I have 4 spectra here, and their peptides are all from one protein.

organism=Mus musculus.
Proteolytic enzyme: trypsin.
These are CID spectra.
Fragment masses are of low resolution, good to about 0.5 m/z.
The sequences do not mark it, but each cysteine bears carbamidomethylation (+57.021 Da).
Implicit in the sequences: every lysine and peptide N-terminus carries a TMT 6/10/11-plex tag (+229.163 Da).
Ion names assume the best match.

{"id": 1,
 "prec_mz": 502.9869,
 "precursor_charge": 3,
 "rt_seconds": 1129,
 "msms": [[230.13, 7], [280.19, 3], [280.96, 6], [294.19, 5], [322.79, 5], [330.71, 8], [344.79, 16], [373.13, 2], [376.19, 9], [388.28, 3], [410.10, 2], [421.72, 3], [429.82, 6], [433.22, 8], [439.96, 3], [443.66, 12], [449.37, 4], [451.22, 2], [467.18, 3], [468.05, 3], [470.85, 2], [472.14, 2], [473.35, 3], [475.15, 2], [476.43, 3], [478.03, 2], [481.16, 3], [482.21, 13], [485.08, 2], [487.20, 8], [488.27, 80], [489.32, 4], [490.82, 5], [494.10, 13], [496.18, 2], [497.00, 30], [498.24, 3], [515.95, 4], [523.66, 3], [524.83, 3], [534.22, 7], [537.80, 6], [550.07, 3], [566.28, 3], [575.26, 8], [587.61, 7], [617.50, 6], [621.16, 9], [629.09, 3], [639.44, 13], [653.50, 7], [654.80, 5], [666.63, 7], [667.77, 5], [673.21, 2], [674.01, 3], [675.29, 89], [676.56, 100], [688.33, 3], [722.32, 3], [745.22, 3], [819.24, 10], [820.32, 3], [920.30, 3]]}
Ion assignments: y1+ = 376.19, y2+ = 433.22, y3+ = 534.22, y4+ = 621.16, y5+ = 722.32, y6+ = 819.24, y7+ = 920.30, b2+ = 688.33, b2++ = 344.79, b4++ = 443.66, b5++ = 487.20, precursor-H2O+++ = 497.00, y6+ iso1 = 820.32
Proposed sequence: KTPTSTGK
Probability: 99%
Next best: none close

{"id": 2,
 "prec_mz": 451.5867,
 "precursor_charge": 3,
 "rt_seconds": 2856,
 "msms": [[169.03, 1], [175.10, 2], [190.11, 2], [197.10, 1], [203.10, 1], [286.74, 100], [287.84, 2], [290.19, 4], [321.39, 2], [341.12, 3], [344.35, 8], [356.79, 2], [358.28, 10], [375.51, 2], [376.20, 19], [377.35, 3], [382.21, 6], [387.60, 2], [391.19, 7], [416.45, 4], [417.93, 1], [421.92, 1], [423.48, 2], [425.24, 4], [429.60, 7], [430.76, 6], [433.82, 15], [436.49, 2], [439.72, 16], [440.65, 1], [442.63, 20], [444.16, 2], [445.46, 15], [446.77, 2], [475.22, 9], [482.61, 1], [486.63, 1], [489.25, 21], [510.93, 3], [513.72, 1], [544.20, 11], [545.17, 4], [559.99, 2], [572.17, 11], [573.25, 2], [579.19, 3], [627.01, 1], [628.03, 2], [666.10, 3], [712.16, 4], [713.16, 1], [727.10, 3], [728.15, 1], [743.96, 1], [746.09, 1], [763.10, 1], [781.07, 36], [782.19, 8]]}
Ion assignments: y1+ = 376.20, y2+ = 475.22, y3+ = 572.17, y4++ = 344.35, b3+ = 579.19, b4+ = 666.10, b5+ = 781.07, b5++ = 391.19, b6++ = 439.72, b7++ = 489.25, b5-H2O++ = 382.21, y3++ or b1+ = 286.74, precursor-H2O+++ = 445.46, y1+ iso1 = 377.35, y3+ iso1 = 573.25, b5+ iso1 = 782.19
Proposed sequence: GYESDPVK
Probability: 99%
Next best: none close

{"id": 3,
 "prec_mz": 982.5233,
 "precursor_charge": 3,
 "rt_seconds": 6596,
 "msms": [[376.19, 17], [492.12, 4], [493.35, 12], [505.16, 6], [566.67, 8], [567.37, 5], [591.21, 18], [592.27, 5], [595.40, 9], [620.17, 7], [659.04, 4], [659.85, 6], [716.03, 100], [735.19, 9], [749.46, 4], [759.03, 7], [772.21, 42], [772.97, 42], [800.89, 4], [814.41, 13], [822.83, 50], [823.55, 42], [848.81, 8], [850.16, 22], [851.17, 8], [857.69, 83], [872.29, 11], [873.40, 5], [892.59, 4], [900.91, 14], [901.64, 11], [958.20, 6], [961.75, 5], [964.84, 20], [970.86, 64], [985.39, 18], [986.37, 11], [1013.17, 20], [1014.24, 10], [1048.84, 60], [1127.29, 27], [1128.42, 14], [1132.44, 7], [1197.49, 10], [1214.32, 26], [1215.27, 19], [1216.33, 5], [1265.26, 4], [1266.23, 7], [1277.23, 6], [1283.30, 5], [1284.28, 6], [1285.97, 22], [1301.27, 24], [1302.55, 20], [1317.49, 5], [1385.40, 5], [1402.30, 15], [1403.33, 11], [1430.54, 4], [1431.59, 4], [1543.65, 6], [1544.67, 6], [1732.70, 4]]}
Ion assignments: y1+ = 376.19, y2+ = 505.16, y3+ = 620.17, y4+ = 735.19, y5+ = 850.16, y6+ = 1013.17, y7+ = 1127.29, y8+ = 1214.32, y9+ = 1301.27, y10+ = 1402.30, b2+ = 492.12, b3+ = 591.21, b6+ = 872.29, b7+ = 985.39, b7++ = 493.35, b8+ = 1132.44, b9++ = 595.40, b10+ = 1317.49, b11+ = 1430.54, b11++ = 716.03, b12+ = 1543.65, b12++ = 772.21, b13++ = 822.83, b17++ = 1048.84, b21++ = 1285.97, y9-H2O+ = 1283.30, y9-NH3+ = 1284.28, y10-NH3+ = 1385.40, b14-H2O++ = 857.69, b15-H2O++ = 900.91, b3+ iso1 = 592.27, y5+ iso1 = 851.17, b6+ iso1 = 873.40, b7+ iso1 = 986.37, y6+ iso1 = 1014.24, y7+ iso1 = 1128.42, y8+ iso1 = 1215.27, y10+ iso1 = 1403.33, b11+ iso1 = 1431.59, b12+ iso1 = 1544.67
Proposed sequence: VYVPALIFGQLLTSSNYDDDEK
Probability: 99%
Next best: none close

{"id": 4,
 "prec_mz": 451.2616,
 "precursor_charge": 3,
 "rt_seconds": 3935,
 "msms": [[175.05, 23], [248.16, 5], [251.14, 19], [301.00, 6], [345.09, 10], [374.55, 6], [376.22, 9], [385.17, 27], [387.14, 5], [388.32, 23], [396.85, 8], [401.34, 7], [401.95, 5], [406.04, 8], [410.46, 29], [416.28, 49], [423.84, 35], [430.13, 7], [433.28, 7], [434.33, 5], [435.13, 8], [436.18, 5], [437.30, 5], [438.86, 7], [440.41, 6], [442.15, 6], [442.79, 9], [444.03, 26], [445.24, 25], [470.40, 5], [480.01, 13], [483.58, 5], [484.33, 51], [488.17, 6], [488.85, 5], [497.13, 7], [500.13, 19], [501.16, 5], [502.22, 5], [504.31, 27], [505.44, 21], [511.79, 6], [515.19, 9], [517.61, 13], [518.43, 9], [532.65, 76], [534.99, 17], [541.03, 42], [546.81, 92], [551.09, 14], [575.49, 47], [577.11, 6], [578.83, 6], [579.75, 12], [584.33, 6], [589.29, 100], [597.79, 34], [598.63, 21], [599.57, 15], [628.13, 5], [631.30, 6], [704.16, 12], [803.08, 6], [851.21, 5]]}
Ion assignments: y1+ = 175.05, y3+ = 385.17, y5+ = 631.30, y8++ = 504.31, b1+ = 345.09, b2++ = 251.14, b6++ = 484.33, b7++ = 532.65, b8++ = 589.29
Proposed sequence: DRYGVFPLR
Probability: 99%
Next best: none close

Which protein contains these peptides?
DNA topoisomerase 2-beta (Top2b, Q64511).